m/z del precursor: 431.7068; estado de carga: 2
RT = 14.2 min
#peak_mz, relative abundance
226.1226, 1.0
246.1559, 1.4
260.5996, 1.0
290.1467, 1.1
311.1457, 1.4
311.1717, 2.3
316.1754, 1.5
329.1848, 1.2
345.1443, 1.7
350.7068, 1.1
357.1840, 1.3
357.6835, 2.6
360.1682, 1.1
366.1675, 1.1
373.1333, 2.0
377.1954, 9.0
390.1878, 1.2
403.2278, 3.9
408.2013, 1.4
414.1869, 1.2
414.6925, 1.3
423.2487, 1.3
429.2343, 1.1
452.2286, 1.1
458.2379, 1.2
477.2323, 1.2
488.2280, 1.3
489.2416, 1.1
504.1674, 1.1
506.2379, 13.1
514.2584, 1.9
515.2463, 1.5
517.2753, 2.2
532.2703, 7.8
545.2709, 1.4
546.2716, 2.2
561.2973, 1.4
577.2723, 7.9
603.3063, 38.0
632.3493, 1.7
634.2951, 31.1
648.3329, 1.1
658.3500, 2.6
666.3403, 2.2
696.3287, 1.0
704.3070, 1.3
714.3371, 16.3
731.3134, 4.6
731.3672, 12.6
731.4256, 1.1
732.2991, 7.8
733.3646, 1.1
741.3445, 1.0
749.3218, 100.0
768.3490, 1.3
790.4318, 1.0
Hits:
  MQAELDR | near certain
Formula: C34H59N11O13S
Calculated monoisotopic mass: 861.4015 Da
Precursor error: -2.8 ppm
Cleavages seen: 5 of 6
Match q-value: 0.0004
From protein: Proline--tRNA ligase (proS, A0A444W486)
Measured neutral mass: 861.399 Da
Fragment annotation:
603.3063 y5+
714.3371 y6-NH3+
731.3672 y6+
532.2703 y4+
403.2278 y3+
514.2584 y4-H2O+
515.2463 y4-NH3+
357.1840 y6-H2O++
290.1467 y2+

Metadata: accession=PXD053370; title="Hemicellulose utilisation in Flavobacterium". The analysed material came from Flavobacterium sp. F52. Conditions of this sample: material: whole cells; medium: minimal A medium with glucose. Protease: trypsin. The measurements were made on Orbitrap Fusion.